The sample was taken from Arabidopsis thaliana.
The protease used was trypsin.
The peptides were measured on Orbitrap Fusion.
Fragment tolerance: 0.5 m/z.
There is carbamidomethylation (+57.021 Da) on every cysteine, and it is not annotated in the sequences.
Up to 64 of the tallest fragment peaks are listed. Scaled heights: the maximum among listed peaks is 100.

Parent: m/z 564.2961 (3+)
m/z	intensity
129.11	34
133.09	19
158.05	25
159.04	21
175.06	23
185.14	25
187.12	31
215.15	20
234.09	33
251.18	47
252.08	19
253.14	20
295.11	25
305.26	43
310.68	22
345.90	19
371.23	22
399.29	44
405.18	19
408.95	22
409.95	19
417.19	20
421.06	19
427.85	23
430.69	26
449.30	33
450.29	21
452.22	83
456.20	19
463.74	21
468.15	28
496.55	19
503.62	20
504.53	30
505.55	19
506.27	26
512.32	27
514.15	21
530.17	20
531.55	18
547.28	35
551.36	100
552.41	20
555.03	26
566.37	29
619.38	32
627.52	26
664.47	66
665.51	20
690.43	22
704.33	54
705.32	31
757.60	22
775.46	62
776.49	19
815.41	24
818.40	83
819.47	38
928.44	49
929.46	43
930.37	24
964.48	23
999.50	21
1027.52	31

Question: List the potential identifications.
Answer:
#1 LPGMIDEGDVLVFASK: 99%

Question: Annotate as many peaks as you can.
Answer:
mz,ion
129.11,y1-H2O
234.09,y2
305.26,y3
371.23,a4
399.29,b4
452.22,y4
468.15,y9++
512.32,b5
551.36,y5
552.41,y5 isotope
664.47,y6
665.51,y6 isotope
928.44,b9
1027.52,b10

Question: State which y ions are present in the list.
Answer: y2, y3, y4, y5, y6 and y9.

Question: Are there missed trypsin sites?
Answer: None present.

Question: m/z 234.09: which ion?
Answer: At m/z 234.09 the ion is y2, which denotes the last 2 residues (SK), charge 1+.

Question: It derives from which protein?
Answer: DEAD-box ATP-dependent RNA helicase 24 (RH24, O22907), residues 467 to 482; it is shared, with other genes numbering 2.